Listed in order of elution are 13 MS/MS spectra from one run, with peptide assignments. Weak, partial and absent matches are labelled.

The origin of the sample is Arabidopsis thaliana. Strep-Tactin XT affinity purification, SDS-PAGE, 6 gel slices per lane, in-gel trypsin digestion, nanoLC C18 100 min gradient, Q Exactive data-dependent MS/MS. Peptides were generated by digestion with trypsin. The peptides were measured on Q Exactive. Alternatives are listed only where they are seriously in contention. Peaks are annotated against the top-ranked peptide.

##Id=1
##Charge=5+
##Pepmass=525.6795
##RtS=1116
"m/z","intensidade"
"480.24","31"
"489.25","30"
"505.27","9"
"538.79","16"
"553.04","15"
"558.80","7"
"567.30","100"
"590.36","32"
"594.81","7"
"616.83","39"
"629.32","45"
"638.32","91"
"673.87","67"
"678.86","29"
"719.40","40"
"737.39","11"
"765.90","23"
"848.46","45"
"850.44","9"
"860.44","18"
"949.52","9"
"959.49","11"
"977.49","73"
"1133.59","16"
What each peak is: y(5) at 590.36 | y(7) at 848.46 | y(8) at 977.49 | y(8)++ at 489.25 | y(9)++ at 538.79 | y(10) at 1133.59 | y(10)++ at 567.30 | y(11)++ at 616.83 | y(8)-H2O at 959.49 | y(8)-H2O++ at 480.24 | b(15)-H2O++ at 765.90
Interpretation: ESAKPPQQRPSSVVGVEEESSIRK
Match probability: 0.90
Matched intensity: 54% | Measured neutral mass: 2623.361 Da | Order not shown by the fragments: E1-V13, S20-K24

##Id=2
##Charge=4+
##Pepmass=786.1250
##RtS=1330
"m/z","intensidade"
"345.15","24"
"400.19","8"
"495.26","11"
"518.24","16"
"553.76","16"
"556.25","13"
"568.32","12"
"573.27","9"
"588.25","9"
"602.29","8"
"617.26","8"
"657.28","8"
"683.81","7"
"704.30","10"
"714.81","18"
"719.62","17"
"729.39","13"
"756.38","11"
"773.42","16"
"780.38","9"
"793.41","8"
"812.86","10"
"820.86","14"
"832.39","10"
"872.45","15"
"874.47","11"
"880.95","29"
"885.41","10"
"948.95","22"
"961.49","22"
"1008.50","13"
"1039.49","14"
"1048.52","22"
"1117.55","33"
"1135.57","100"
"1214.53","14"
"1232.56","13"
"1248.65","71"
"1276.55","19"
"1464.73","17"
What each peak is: nothing assigned
Interpretation: not identified
Measured neutral mass: 3140.471 Da

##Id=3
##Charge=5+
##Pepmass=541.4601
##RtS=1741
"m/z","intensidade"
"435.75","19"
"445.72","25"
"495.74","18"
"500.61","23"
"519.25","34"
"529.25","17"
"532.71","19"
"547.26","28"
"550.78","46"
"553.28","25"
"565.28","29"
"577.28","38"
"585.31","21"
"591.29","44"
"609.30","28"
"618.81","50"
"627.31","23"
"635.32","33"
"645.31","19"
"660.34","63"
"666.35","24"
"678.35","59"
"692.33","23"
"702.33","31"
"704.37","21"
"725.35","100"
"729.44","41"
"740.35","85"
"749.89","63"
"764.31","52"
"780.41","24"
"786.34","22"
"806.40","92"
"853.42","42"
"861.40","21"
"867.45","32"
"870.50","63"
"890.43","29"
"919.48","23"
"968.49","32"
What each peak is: nothing assigned
Interpretation: no confident match
Measured neutral mass: 2702.264 Da

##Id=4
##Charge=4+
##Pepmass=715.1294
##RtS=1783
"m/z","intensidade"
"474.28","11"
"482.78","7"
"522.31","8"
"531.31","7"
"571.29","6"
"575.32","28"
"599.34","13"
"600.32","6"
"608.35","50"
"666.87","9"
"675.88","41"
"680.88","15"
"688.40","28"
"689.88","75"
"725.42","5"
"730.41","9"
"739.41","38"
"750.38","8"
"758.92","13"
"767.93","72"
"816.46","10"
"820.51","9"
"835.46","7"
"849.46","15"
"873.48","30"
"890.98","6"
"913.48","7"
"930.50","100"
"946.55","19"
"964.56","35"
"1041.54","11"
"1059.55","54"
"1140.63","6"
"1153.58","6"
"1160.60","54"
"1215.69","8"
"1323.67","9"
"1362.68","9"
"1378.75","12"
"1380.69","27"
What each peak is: nothing assigned
Interpretation: no confident match
Measured neutral mass: 2856.488 Da

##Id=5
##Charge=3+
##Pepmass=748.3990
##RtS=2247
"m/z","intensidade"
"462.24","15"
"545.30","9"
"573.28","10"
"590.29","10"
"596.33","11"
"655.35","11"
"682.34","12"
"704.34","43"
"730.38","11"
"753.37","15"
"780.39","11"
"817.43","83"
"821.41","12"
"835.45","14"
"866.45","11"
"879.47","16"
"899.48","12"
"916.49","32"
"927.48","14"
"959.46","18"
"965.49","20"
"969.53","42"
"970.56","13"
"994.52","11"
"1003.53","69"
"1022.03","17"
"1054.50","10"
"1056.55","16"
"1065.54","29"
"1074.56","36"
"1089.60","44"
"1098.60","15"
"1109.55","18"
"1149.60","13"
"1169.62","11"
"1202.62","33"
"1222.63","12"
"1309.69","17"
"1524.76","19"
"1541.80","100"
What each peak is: y(3) at 462.24 | y(4) at 590.29 | y(5) at 704.34 | y(6) at 817.43 | y(7) at 916.49 | y(8) at 1003.53 | y(9) at 1074.56 | y(11) at 1202.62 | y(14) at 1541.80 | y(15)++ at 835.45 | y(17)++ at 965.49 | y(18)++ at 1022.03 | y(19)++ at 1065.54 | b(10) at 1098.60 | b(11) at 1169.62 | y(7)-NH3 at 899.48 | y(9)-H2O at 1056.55 | y(14)-NH3 at 1524.76 | b(13)-H2O at 1309.69 | b(13)-H2O++ at 655.35
Interpretation: ISLMEKPELGAASVLNQWEK
Match probability: 0.99
Matched intensity: 66% | Measured neutral mass: 2242.175 Da | Order not shown by the fragments: M4-E5, P7-L9, W18-K20

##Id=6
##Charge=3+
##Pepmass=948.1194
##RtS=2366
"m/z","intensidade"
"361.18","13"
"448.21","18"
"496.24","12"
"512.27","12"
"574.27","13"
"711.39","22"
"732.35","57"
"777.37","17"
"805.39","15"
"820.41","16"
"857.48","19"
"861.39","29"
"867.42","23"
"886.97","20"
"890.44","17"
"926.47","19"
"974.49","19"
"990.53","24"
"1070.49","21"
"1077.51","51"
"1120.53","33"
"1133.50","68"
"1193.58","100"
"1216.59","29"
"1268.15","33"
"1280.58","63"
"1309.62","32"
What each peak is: nothing assigned
Interpretation: unassigned
Measured neutral mass: 2841.336 Da

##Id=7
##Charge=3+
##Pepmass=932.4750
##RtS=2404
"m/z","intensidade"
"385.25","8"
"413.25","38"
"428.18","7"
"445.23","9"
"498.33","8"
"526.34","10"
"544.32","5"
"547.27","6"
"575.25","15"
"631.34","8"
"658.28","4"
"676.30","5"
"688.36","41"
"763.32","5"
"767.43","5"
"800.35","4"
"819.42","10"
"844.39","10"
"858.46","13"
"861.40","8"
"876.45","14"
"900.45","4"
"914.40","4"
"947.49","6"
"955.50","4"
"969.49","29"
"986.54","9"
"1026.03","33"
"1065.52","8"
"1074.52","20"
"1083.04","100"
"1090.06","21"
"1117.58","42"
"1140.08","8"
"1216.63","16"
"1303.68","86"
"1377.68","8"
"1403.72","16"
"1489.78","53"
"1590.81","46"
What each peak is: nothing assigned
Interpretation: no peptide assigned
Measured neutral mass: 2794.403 Da

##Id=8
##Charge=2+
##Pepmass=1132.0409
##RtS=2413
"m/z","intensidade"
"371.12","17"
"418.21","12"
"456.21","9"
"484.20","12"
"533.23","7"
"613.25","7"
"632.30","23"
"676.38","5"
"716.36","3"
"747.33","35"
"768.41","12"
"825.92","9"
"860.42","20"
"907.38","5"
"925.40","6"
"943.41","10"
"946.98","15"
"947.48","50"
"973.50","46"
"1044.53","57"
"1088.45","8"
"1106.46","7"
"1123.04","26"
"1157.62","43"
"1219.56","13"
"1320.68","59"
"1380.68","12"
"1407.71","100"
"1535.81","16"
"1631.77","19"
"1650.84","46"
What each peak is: y(3) at 418.21 | y(4) at 533.23 | y(5) at 632.30 | y(6) at 747.33 | y(7) at 860.42 | y(8) at 973.50 | y(9) at 1044.53 | y(10) at 1157.62 | y(11) at 1320.68 | y(12) at 1407.71 | y(13) at 1535.81 | y(13)++ at 768.41 | y(14) at 1650.84 | y(14)++ at 825.92 | y(16)++ at 946.98 | b(4) at 371.12 | b(5) at 484.20 | b(6) at 613.25 | b(9) at 943.41 | b(10) at 1106.46 | b(11) at 1219.56 | b(15) at 1631.77 | b(9)-H2O at 925.40 | b(10)-H2O at 1088.45 | a(5) at 456.21 | parent-H2O++ at 1123.04
Interpretation: [Gln->pyro-Glu]-QSGDLEDKSYLALIDVDENR
Match probability: 0.99
Matched intensity: 89% | Measured neutral mass: 2262.067 Da | Order not shown by the fragments: Q1-D4, E18-R20

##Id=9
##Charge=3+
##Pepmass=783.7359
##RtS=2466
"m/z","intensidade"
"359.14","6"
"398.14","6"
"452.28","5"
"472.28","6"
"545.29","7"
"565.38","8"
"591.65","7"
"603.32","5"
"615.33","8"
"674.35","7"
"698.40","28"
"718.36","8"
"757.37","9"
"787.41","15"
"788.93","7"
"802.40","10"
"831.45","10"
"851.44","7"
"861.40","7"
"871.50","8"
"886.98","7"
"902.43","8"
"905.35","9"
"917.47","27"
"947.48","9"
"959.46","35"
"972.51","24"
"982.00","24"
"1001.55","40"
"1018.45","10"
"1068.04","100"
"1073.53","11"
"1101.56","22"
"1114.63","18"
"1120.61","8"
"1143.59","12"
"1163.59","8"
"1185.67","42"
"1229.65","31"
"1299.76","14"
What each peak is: nothing assigned
Interpretation: not identified
Measured neutral mass: 2348.186 Da

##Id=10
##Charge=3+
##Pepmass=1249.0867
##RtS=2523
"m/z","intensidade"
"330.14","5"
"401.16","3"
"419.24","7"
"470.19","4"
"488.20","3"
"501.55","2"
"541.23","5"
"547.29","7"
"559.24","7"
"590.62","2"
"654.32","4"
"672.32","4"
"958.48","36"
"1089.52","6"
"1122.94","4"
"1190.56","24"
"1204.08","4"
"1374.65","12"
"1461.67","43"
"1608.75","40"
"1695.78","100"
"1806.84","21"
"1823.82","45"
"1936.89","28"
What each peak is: nothing assigned
Interpretation: unknown
Measured neutral mass: 3744.238 Da

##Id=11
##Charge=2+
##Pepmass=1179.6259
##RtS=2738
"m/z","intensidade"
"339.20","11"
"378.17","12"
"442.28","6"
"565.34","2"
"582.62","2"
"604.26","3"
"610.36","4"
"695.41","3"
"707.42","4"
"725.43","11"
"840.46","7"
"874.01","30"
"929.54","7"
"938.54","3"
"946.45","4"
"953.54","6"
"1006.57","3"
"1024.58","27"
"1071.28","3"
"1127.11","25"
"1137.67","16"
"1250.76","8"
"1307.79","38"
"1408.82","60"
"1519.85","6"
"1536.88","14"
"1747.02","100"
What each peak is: nothing assigned
Interpretation: unidentified
Measured neutral mass: 2357.237 Da

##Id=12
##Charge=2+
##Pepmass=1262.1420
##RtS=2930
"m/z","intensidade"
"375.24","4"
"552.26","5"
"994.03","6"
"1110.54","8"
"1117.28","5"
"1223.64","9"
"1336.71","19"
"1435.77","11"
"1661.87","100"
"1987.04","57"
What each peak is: y(3) at 375.24 | y(9) at 1110.54 | y(10) at 1223.64 | y(11) at 1336.71 | y(12) at 1435.77 | y(14) at 1661.87 | y(17) at 1987.04 | y(17)++ at 994.03
Interpretation: YFPEPDLPEVILTQEYVDSIR
Match probability: 0.90
Matched intensity: 96% | Measured neutral mass: 2522.269 Da | Order not shown by the fragments: Y1-E4, P5-L7, P8-E9, T13-D18, S19-R21

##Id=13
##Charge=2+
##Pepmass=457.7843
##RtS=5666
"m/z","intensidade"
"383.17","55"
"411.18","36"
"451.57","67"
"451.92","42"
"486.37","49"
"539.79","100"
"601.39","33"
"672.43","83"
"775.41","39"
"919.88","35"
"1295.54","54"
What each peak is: y(4) at 486.37 | y(5) at 601.39 | y(6) at 672.43 | b(4)-H2O at 411.18
Interpretation: EIADILLK
Match probability: 0.90
Matched intensity: 34% | Measured neutral mass: 913.554 Da | Order not shown by the fragments: E1-I2, I5-K8